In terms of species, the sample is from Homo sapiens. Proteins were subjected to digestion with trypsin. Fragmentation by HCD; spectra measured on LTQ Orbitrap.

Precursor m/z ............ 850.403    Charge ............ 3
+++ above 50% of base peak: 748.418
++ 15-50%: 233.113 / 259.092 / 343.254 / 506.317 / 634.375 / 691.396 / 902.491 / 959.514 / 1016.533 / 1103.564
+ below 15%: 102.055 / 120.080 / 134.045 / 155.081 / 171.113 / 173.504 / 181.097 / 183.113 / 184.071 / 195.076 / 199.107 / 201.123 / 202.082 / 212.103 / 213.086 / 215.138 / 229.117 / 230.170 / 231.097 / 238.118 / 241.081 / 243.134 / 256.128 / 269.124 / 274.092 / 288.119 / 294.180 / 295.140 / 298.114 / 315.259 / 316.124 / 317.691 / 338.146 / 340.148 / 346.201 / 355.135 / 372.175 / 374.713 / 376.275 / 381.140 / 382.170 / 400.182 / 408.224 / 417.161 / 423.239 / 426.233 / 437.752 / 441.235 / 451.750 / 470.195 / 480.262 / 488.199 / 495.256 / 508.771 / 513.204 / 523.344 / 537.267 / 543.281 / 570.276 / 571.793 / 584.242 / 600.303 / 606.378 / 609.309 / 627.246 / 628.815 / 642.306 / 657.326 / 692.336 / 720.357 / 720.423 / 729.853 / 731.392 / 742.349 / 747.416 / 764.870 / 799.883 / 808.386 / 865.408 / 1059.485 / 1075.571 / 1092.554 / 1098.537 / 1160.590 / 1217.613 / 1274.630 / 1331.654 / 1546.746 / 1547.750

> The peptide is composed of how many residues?
27 residues.

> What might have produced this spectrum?
[TMT6plex]-LYQGGPGGGSGGGGSGASGGPTIEEVD (prob. 99%)

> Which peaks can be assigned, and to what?
E immonium	102.055
y1+	134.045
int(GP)	155.081
int(PT-CO)	171.113
int(PT-H2O)	181.097
int(GGS-H2O)	184.071
int(PT)	199.107
int(EV-CO)	201.123
int(GGS)	202.082
int(GGP)	212.103
int(TI)	215.138
int(EV)	229.117
intact tag	230.170
int(EE-CO)	231.097
y2+	233.113
int(GPT-H2O)	238.118
int(EE-H2O)	241.081
int(IE)	243.134
int(GPT)	256.128
int(EE)	259.092
int(GGPG)	269.124
a1+	315.259
b1+	343.254
int(IEE)	372.175
int(PTIE)	441.235
b2+	506.317
int(PTIEE)	570.276
a3+	606.378
b3+	634.375
b4+	691.396
a5+	720.423
b5-NH3+	731.392
b5+	748.418
b7+	902.491
b8+	959.514
b9+	1016.533
a10+	1075.571
b10+	1103.564
b11+	1160.590
b12+	1217.613
b13+	1274.630
b14+	1331.654
b17+	1546.746
b17+ iso1	1547.750

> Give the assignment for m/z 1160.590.
You are looking at b11+ at m/z 1160.590, which corresponds to the first 11 residues (LYQGGPGGGSG), charge 1+.

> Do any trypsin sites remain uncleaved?
None.

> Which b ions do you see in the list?
b1, b2, b3, b4, b5, b7, b8, b9, b10, b11, b12, b13, b14 and b17.

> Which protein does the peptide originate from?
Heat shock-related 70 kDa protein 2 (HSPA2, P54652), residues 613 to 639.